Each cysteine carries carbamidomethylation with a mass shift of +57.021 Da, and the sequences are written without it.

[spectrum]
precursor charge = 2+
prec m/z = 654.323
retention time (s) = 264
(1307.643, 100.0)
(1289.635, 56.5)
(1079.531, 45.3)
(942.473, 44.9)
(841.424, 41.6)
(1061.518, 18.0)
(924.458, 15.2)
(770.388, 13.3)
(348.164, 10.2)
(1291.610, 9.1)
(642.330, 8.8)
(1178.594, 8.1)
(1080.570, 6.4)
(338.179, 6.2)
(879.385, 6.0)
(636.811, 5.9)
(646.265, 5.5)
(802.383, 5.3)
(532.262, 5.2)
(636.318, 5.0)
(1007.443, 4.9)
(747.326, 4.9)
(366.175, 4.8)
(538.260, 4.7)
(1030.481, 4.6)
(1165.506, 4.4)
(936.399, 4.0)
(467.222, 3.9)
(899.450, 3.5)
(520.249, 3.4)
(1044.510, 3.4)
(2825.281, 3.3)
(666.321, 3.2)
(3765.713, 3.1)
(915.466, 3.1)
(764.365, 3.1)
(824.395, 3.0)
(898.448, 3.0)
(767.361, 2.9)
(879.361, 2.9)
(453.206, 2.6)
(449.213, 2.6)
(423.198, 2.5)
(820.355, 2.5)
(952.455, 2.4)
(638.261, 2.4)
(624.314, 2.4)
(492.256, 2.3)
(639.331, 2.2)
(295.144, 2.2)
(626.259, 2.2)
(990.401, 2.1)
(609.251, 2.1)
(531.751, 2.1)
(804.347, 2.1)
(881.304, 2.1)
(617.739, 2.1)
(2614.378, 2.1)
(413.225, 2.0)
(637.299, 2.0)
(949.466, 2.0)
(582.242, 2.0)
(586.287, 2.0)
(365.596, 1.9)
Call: EVHTAQTQTHR (confident, 99%)
Modified residues: none; Monoisotopic mass: 1306.6378 Da; Explained intensity: 64%; Cleavages seen: 8 of 10; Specificity: one end was not made by the enzyme; Residues the ladder does not order: T9-R11
Identified fragments: 413.23 y3 | 642.33 y5 | 770.39 y6 | 841.42 y7 | 942.47 y8 | 1079.53 y9 | 1178.59 y10 | 366.18 b3 | 467.22 b4 | 538.26 b5 | 666.32 b6 | 767.36 b7 | 624.31 y5-H2O | 824.40 y7-NH3 | 924.46 y8-H2O | 1061.52 y9-H2O | 531.75 y9-NH3(2+) | 348.16 b3-H2O | 449.21 b4-H2O | 520.25 b5-H2O | 338.18 a3 | 1307.64 p

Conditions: The sample originates from Mus musculus. Sample conditions: material: sperm; genotype: Lrrc23 knockout; extract: urea lysate, trypsin digest. Cleavage enzyme: trypsin. Mass spectrometer used: timsTOF Pro.